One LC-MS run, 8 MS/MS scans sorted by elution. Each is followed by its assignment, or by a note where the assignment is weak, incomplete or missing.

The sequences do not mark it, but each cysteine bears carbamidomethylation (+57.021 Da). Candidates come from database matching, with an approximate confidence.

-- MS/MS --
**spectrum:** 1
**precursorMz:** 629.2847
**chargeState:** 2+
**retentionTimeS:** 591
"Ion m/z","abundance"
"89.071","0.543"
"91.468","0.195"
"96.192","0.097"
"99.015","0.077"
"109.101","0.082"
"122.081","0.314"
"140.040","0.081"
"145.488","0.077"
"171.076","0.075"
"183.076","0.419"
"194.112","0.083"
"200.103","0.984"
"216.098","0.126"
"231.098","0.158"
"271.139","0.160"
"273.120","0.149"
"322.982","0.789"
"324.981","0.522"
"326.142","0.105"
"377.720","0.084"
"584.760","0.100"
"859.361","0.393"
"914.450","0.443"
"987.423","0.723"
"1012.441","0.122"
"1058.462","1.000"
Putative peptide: AQAGANTRPCPS[Formyl] (prob. 40%)
Assignments: 183.08 [b(2)-NH3] | 200.10 [b(2)] | 216.10 [int NT] | 231.10 [y(2)] | 271.14 [b(3)] | 584.76 [y(11)-H2O(2+)] | 859.36 [y(7)] | 987.42 [y(9)] | 1058.46 [y(10)]

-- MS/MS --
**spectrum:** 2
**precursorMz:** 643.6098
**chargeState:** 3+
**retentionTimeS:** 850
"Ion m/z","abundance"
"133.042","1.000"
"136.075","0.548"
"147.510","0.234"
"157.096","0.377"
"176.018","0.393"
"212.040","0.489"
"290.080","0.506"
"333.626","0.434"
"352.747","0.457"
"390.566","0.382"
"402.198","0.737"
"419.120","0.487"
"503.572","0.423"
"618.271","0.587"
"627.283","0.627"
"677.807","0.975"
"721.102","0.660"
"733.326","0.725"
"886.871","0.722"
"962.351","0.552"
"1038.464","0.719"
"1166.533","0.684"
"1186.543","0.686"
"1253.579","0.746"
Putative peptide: GVCEETSGAYEKTDTD[Dehydrated]GK (prob. 30%); alternatively GVCEETSGAYEKTDT[Dehydrated]DGK (prob. 10%)
Localization is not certain.
Assignments (top candidate): 133.04 [immonium C(cam)] | 136.08 [immonium Y] | 157.10 [b(2)] | 290.08 [int CE] | 402.20 [y(4)] | 419.12 [int CEE] | 618.27 [y(6)] | 627.28 [y(12)(2+)] | 677.81 [y(13)(2+)] | 733.33 [y(14)-H2O(2+)] | 886.87 [y(16)(2+)] | 1038.46 [y(9)] | 1166.53 [y(11)]

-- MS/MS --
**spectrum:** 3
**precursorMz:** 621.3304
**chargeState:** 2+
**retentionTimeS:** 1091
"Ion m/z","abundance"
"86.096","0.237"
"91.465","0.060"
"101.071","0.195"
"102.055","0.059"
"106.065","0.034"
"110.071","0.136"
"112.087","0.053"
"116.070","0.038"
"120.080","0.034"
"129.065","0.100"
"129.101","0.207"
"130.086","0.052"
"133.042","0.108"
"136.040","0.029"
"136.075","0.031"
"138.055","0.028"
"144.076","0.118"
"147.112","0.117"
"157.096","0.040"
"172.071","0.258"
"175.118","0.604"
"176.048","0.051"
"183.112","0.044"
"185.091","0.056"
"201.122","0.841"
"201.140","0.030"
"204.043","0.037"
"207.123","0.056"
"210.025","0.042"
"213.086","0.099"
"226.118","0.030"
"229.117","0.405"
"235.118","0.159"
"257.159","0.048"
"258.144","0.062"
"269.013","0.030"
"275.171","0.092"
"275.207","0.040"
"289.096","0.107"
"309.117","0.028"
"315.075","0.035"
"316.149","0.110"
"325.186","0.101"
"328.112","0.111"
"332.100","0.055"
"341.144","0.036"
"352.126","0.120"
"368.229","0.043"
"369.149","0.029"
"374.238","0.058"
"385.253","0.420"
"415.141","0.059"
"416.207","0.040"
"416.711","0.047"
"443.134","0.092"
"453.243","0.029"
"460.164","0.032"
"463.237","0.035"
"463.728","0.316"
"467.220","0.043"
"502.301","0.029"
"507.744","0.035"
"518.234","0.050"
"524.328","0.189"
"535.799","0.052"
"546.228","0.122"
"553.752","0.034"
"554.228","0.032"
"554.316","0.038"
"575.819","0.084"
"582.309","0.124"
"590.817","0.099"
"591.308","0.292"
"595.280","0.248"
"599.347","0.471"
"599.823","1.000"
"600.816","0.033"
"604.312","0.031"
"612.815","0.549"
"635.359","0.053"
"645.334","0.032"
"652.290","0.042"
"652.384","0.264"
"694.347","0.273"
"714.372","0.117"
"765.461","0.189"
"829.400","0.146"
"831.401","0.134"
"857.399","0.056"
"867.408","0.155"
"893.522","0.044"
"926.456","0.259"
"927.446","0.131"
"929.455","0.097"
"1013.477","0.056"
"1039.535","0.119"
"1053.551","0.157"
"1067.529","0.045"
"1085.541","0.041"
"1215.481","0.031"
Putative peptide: [Carbamyl]-QCQLQRPLR (prob. 90%)
Share of listed intensity explained: 32%; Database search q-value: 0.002; Source protein: Endosialin (CD248, Q9HCU0); Order not fixed by the main ion series: Q3-R6, P7-L8
Assignments: 86.10 [immonium L/I] | 101.07 [immonium Q] | 112.09 [immonium R-NH3] | 133.04 [immonium C(cam)] | 144.08 [a(1)] | 172.07 [b(1)] | 175.12 [y(1)] | 315.08 [b(2)-NH3] | 332.10 [b(2)] | 368.23 [y(3)-NH3] | 385.25 [y(3)] | 443.13 [b(3)-NH3] | 524.33 [y(4)-NH3] | 535.80 [y(8)(2+)] | 612.82 [precursor-NH3(2+)] | 652.38 [y(5)-NH3] | 765.46 [y(6)-NH3] | 829.40 [a(6)] | 857.40 [b(6)] | 893.52 [y(7)-NH3] | 1039.54 [a(8)] | 1053.55 [y(8)-NH3] | 1067.53 [b(8)]

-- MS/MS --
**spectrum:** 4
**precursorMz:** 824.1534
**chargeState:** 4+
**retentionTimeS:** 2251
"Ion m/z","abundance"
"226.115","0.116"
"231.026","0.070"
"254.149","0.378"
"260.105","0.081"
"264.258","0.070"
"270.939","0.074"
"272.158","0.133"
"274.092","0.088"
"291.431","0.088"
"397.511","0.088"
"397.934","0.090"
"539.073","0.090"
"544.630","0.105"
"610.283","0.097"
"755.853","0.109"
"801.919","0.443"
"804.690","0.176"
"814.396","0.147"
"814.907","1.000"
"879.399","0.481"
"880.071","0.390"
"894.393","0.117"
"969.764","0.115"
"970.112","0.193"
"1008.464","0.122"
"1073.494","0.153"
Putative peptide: ASLLTGLPQHQNGMYGLHQDVHHFNSFDK as its M+2 isotope (prob. 55%)
Assignments: 254.15 [b(3)-H2O] | 272.16 [b(3)] | 610.28 [y(5)] | 755.85 [y(12)(2+)] | 879.40 [y(22)(3+)] | 894.39 [y(7)] | 1073.49 [y(18)(2+)]

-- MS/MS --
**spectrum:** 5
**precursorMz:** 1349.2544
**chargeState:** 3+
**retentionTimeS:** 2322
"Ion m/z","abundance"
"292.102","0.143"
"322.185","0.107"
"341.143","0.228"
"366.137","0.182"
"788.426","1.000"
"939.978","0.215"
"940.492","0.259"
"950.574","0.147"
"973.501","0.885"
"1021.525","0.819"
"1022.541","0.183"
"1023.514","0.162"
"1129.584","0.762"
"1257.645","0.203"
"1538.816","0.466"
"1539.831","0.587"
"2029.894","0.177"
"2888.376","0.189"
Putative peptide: AETEDEDEGTEGEDEGAQWSPQDPALQGVGQPTGTGSIR as its M+2 isotope (prob. 55%)
Assignments: 341.14 [int PQD] | 788.43 [y(8)] | 939.98 [y(19)(2+)] | 973.50 [y(10)] | 1129.58 [y(12)] | 1257.65 [y(13)] | 1538.82 [y(16)] | 1539.83 [y(16) 13C]

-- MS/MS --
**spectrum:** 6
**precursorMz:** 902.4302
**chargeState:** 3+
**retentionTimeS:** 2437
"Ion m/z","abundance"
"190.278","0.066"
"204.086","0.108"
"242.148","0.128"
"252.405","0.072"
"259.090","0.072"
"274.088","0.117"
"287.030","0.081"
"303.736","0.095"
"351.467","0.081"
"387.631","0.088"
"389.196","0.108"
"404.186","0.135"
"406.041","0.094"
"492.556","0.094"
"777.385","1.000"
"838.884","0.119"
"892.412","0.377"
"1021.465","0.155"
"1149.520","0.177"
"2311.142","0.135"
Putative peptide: LQETDKIIEVEEEQEDPYLNDR (prob. 90%)
Share of listed intensity explained: 60%; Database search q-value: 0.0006; Source protein: Fibulin-1 (FBLN1, P23142); Order not fixed by the main ion series: L1-Q2, E3-E13, Q14-E15, P17-L19, N20-R22
Assignments: 242.15 [b(2)] | 259.09 [int EE] | 389.20 [y(6)(2+)] | 404.19 [y(3)] | 777.39 [y(6)] | 892.41 [y(7)] | 1149.52 [y(9)]

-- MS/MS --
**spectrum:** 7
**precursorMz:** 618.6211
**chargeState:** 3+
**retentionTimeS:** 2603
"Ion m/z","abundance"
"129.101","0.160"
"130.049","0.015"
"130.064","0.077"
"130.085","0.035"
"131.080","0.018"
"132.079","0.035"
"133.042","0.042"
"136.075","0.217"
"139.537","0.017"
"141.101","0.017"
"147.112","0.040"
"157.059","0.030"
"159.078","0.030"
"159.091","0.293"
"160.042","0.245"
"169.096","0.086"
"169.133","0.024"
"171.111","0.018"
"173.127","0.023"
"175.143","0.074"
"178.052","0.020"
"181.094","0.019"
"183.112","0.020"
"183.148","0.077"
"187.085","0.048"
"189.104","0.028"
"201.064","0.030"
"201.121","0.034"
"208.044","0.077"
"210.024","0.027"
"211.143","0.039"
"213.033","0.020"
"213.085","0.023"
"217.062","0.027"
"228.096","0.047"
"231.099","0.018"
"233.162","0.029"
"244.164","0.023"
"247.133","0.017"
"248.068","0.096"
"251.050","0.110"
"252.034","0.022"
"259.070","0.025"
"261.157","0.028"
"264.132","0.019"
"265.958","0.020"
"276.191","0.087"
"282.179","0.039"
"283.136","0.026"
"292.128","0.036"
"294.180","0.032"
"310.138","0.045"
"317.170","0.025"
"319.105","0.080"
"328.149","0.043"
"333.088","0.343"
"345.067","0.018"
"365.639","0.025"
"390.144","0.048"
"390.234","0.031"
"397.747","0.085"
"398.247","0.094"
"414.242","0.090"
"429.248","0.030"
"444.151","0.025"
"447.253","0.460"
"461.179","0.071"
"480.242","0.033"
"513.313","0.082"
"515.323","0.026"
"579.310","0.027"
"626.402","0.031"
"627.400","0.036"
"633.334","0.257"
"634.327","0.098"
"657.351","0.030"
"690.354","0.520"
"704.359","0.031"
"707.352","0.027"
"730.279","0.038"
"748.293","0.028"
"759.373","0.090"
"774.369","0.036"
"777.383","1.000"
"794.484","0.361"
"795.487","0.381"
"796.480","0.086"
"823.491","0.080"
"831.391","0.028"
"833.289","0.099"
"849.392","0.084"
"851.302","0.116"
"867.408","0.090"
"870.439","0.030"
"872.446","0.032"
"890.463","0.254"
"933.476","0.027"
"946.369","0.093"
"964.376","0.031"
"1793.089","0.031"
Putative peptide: none found

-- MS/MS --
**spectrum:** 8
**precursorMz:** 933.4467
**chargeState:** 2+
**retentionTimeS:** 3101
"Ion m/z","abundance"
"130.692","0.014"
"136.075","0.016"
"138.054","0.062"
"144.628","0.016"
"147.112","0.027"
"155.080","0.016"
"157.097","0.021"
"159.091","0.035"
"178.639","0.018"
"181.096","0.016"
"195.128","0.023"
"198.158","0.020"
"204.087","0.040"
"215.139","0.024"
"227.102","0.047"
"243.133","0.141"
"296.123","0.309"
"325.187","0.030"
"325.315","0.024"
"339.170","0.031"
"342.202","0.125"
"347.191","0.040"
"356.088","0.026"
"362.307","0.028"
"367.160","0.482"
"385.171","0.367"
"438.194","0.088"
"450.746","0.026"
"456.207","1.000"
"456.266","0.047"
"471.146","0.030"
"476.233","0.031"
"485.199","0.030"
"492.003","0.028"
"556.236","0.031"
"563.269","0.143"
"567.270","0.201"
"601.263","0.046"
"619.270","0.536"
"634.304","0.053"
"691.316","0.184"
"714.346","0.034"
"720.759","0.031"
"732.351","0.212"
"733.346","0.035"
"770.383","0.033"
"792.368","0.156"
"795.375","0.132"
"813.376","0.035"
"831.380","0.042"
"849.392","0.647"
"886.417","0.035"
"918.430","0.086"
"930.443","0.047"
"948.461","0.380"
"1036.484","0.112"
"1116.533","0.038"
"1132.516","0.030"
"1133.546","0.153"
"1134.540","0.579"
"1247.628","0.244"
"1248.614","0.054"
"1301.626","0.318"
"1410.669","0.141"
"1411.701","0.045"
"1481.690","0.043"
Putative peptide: [Formyl]-TPSAAYLWVGTGASEAEK (prob. 90%)
Share of listed intensity explained: 74%; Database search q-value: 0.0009; Source protein: Gelsolin (GSN, P06396); Order not fixed by the main ion series: T1-P2, S3-A4, A16-E17
Assignments: 136.08 [immonium Y] | 147.11 [y(1)] | 157.10 [int VG] | 159.09 [immonium W] | 227.10 [b(2)] | 296.12 [b(3)-H2O] | 347.19 [y(3)] | 367.16 [b(4)-H2O] | 385.17 [b(4)] | 438.19 [b(5)-H2O] | 456.21 [b(5)] | 476.23 [y(4)] | 563.27 [y(5)] | 601.26 [b(6)-H2O] | 619.27 [b(6)] | 634.30 [y(6)] | 691.32 [y(7)] | 714.35 [b(7)-H2O] | 732.35 [b(7)] | 792.37 [y(8)] | 831.38 [y(9)-H2O] | 849.39 [y(9)] | 918.43 [b(8)] | 930.44 [y(10)-H2O] | 948.46 [y(10)] | 1116.53 [y(11)-H2O] | 1134.54 [y(11)] | 1247.63 [y(12)] | 1410.67 [y(13)]

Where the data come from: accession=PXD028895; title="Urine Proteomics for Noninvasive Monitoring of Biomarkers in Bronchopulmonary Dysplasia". Species sampled: Homo sapiens. Feasibility study of urine proteomics in extremely low gestational age newborns at risk for bronchopulmonary dysplasia, using urine collected within 72 hours of birth. About half of the infants later developed bronchopulmonary dysplasia and half served as controls. Sample details: material: urine; time: within 72 hours of birth; extract: MStern Blotting tryptic digest. The digesting enzyme was trypsin. MS/MS on Q Exactive, fragmentation by HCD.